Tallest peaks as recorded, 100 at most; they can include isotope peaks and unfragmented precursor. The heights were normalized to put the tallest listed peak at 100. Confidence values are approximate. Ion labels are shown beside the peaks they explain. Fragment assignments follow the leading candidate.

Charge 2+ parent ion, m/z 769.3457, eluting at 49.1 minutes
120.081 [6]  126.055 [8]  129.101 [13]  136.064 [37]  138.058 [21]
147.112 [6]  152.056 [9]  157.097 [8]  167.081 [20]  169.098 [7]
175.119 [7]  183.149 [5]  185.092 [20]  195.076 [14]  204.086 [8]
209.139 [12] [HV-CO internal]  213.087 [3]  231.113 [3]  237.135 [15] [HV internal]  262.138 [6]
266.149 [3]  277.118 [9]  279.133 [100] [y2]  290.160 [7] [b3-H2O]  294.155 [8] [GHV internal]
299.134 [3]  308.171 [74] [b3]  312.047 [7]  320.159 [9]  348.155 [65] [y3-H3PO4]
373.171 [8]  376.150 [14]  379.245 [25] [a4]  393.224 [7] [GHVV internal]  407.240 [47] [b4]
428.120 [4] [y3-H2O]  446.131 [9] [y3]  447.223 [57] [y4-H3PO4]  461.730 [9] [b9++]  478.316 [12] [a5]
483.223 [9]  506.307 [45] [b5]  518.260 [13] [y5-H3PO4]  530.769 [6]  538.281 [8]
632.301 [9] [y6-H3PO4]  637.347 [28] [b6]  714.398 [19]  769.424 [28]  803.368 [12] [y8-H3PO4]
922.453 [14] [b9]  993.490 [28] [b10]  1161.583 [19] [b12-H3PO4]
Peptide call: LGHVVMGNNAVS[+79.9663]PY
Confidence: high
Elemental formula: C64H101N18O22PS | Theoretical neutral mass: 1536.6796 Da | Error: -1.8 ppm | Share of listed intensity explained: 66% | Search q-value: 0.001 | Protein's organism: Homo sapiens | Specificity: one end was not made by the enzyme

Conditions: Sample from Homo sapiens. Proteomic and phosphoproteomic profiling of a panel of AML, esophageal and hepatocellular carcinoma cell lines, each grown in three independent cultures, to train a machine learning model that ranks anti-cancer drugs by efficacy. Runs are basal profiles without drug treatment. Conditions of this sample: material: cancer cell line. Digestion was done with trypsin. The mass spectrometer was Q Exactive Plus.